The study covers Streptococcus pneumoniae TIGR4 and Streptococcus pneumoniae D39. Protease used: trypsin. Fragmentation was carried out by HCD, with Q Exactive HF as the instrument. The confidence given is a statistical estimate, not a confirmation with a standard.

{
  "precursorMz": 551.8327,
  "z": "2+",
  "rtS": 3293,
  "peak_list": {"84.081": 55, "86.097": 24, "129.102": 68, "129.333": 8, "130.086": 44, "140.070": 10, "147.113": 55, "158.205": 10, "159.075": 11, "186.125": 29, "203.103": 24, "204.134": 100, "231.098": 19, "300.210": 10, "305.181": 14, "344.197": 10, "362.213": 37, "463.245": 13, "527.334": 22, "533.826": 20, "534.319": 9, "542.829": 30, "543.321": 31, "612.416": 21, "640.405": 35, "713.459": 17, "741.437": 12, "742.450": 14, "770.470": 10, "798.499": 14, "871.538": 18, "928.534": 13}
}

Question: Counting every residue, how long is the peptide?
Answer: Its length is 11 residues.

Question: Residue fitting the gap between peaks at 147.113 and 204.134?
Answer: Observed 57.021, residue mass 57.021, matched to glycine (G).

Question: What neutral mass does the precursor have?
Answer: Using (m/z − 1.00728) × 2, the mass is 1101.651 Da.

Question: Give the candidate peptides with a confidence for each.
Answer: RLGLSLTGTGK
Probability: 99%
Other candidates: none close

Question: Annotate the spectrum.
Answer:
147.11 y1
204.13 y2
305.18 y3
463.25 y5
527.33 b5
640.41 b6
798.50 b8
129.10 y1-H2O
130.09 y1-NH3
186.13 y2-H2O
344.20 y4-H2O
928.53 y10-H2O
612.42 a6
542.83 prec-H2O++
543.32 prec-NH3++
159.08 int TG
84.08 Imm-K-NH3
86.10 Imm-L/I

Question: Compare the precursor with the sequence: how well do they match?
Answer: A theoretical m/z of 551.8326 puts the error at +0.2 ppm.

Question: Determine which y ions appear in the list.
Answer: y1, y2, y3 and y5.